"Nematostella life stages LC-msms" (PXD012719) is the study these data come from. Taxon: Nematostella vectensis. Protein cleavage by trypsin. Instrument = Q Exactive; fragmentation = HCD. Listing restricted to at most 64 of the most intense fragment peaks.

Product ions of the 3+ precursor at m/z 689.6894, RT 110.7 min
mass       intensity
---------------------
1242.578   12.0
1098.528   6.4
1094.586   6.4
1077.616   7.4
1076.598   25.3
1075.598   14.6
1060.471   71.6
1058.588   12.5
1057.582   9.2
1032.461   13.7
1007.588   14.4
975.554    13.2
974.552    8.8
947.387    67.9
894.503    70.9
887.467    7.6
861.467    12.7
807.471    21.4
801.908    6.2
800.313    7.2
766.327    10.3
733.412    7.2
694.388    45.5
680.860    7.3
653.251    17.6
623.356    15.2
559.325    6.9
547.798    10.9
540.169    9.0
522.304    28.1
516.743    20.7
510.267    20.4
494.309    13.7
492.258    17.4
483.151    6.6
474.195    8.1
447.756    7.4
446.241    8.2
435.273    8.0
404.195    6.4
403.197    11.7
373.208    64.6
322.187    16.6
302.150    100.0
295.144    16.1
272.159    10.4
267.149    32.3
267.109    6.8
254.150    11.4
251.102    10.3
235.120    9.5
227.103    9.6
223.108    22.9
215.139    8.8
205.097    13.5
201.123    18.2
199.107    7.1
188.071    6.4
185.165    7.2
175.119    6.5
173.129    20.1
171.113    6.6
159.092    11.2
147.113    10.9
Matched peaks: 147.11 = y1 +K | 373.21 = y3 +PE | 510.27 = y4 +H | 623.36 = y5 +L | 694.39 = y6 +A | 807.47 = y7 +L | 894.50 = y8 +S | 447.76 = y8²⁺ | 1007.59 = y9 +I | 801.91 = y14²⁺ | 295.14 = b2 +FF | 947.39 = b8 | 474.20 = b8²⁺ | 1060.47 = b9 +I | 492.26 = y4-H2O | 1242.58 = b11-H2O | 267.15 = a2 | 171.11 = LG internal | 173.13 = IS-CO internal | 199.11 = PE-CO internal | 201.12 = IS internal | 227.10 = PE internal | 235.12 = HP internal | 254.15 = SLA-H2O internal | 272.16 = SLA internal | 322.19 = ALH internal | 435.27 = LALH internal
Likeliest peptide: FFLGHDDDIISLALHPEK
P(correct): 0.99
Modifications: none
Molecular formula: C96H143N23O28
Theoretical neutral mass: 2066.0473 Da
Matched intensity: 55%
Cleavages seen: 11 of 17
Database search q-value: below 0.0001
Order not fixed by the main ion series: L3-G4, H5-D8, P16-E17